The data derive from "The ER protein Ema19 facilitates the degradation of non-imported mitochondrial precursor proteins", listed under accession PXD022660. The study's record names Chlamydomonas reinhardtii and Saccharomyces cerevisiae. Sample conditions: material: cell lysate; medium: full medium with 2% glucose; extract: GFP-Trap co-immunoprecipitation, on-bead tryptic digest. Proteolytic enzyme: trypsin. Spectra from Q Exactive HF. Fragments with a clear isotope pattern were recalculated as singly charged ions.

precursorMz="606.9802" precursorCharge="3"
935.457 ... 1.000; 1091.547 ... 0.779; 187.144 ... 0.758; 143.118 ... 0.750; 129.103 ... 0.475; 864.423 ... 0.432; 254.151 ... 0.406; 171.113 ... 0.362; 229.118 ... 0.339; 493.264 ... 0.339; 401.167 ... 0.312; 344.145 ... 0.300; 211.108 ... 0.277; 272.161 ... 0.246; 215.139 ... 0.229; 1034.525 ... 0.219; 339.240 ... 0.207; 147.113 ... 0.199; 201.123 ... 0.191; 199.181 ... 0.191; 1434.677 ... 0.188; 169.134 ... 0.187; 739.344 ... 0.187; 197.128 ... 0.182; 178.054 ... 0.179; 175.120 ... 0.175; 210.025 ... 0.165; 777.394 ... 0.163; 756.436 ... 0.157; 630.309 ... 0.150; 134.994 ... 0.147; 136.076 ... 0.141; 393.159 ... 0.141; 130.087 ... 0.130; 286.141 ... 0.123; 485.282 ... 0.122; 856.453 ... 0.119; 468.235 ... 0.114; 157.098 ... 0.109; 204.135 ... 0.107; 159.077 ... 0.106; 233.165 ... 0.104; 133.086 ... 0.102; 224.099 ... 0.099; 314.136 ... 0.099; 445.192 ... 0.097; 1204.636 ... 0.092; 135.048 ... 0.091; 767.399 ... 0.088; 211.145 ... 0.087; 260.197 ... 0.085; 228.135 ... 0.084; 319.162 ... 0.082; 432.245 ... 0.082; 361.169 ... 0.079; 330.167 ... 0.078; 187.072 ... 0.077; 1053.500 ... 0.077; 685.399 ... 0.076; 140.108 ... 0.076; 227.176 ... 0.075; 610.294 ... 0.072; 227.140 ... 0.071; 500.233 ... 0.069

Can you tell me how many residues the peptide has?
18 residues.

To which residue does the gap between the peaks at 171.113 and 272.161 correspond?
The two peaks differ by 101.048; this matches threonine (T), residue mass 101.048.

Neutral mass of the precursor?
(m/z − 1.00728) × 3 = 1817.919 Da.

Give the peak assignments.
147.11 (y1 +K), 493.26 (y5), 777.39 (y7 +FH), 864.42 (y8 +S), 935.46 (y9 +A), 468.24 (y9++), 1034.53 (y10 +V), 1091.55 (y11 +G), 1204.64 (y12 +L), 1434.68 (y14 +DD), 171.11 (b2 +GL), 272.16 (b3 +T), 129.10 (y1-H2O), 130.09 (y1-NH3), 254.15 (b3-H2O), 767.40 (b8-H2O), 143.12 (a2), 157.10 (int. GV), 159.08 (int. AS), 187.14 (int. LT-CO), 197.13 (int. LT-H2O), 201.12 (int. ID-CO), 215.14 (int. LT), 228.14 (int. GVA), 229.12 (int. ID), 286.14 (int. DLG), 330.17 (int. TID), 344.15 (int. IDD), 401.17 (int. DDLG), 445.19 (int. TIDD)

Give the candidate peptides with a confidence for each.
GLTIDDLGVASFHGTSTK [firm, 99%]

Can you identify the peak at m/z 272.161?
m/z 272.161 is b3: the first 3 residues (GLT), charge 1+.

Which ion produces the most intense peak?
m/z 935.457: y9, the last 9 residues (ASFHGTSTK), charge 1+.

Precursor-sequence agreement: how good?
Compared with the calculated m/z (606.9793), the error amounts to +1.6 ppm.